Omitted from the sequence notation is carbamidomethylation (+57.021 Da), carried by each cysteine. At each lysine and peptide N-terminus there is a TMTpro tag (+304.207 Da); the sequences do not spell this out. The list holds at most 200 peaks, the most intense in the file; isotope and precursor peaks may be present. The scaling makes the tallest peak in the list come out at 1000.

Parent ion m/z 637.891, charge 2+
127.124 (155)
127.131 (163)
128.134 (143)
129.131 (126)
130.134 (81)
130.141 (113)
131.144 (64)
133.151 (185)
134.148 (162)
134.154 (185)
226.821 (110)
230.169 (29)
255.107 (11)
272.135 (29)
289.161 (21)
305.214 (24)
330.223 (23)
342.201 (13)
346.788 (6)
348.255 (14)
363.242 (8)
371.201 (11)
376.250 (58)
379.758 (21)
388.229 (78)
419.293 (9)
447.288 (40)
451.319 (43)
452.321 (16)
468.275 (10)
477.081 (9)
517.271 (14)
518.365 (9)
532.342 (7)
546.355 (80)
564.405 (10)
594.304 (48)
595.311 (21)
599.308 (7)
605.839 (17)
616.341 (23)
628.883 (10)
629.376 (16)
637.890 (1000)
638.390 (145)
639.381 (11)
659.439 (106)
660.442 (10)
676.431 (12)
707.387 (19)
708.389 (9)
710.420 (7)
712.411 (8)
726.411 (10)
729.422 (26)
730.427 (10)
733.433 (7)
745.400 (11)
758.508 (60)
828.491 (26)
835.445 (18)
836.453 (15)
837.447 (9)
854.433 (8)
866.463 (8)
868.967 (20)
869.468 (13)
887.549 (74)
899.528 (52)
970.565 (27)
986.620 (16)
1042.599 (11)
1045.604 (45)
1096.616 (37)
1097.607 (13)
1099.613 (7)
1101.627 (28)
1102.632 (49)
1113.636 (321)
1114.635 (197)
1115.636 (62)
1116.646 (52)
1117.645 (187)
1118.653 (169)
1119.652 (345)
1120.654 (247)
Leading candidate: AAVLVEVNR (very high)
Mods: only the fixed ones
Formula: C50[13C]7H100N14[15N]2O16
Theoretical neutral mass: 1273.7679 Da
Explained intensity: 59%
Cleavages seen: 7 of 8
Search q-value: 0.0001
Assignments: parent^2 = 637.890 | reporter ion = 134.154 | reporter ion = 133.151 | reporter ion = 127.131 | reporter ion = 134.148 | reporter ion = 127.124 | parent^2 isotope = 638.390 | reporter ion = 128.134 | reporter ion = 129.131 | reporter ion = 130.141 | b(4) = 659.439 | reporter ion = 130.134 | b(3) = 546.355 | y(3) = 388.229 | b(6) = 887.549 | reporter ion = 131.144 | b(5) = 758.508 | b(1) = 376.250 | y(8) = 899.528 | b(2) = 447.288 | y(2)-17 = 272.135 | y(7) = 828.491 | y(6) = 729.422 | tag ion = 305.214 | y(5) = 616.341 | y(2) = 289.161 | b(7) = 986.620 | parent-17^2 = 629.376 | a(1) = 348.255 | y(4) = 517.271 | LVE internal = 342.201 | y(3)-17 = 371.201 | parent-18^2 = 628.883 | y(6) isotope = 730.427 | b(4) isotope = 660.442 | a(2) = 419.293 | a(3) = 518.365 | y(5)-17 = 599.308
Probably co-isolated: SSDIQPAPVAGMK (3+), giving y(1) = 451.319 | b(3) = 594.304 | y(3) = 639.381 | b(4) = 707.387 | y(4) = 710.420 | b(5) = 835.445

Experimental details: Digestion of the proteins employed trypsin. MS/MS acquired on Orbitrap Fusion Lumos.